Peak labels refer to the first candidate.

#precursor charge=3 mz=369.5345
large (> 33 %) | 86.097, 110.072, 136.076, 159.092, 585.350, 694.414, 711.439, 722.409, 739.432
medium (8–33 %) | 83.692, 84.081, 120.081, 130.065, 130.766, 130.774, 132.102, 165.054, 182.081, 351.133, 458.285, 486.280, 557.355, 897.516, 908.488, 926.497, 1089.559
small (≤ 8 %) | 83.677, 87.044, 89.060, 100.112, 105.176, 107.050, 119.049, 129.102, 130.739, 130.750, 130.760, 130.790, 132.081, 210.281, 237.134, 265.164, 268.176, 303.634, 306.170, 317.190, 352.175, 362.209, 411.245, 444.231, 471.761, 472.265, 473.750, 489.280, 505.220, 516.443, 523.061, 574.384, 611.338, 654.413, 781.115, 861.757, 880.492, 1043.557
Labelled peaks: 182.081 = y1+ | 505.220 = y3+ | 739.432 = b6+ | 268.176 = b2-NH3+ | 486.280 = b4-NH3+ | 585.350 = b5-NH3+ | 722.409 = b6-NH3+ | 908.488 = b7-NH3+ | 711.439 = a6+ | 237.134 = int(VH) | 84.081 = imm. K-NH3 | 110.072 = imm. H | 120.081 = imm. F | 136.076 = imm. Y | 159.092 = imm. W
Candidate sequences:
  KRAFVHWY	90%
Formula: C55H75N15O10
Mass error: -0.4 ppm
Bond coverage: 3 of 7
Measured neutral mass: 1105.582 Da

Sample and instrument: The sample was taken from Homo sapiens. Sample details: material: lung tumor tissue; clinical group: non-small cell lung carcinoma; extract: MHC class I immunoprecipitation (W6/32), eluted peptides. Digestion enzyme: none used. Which instrument? orbitrap.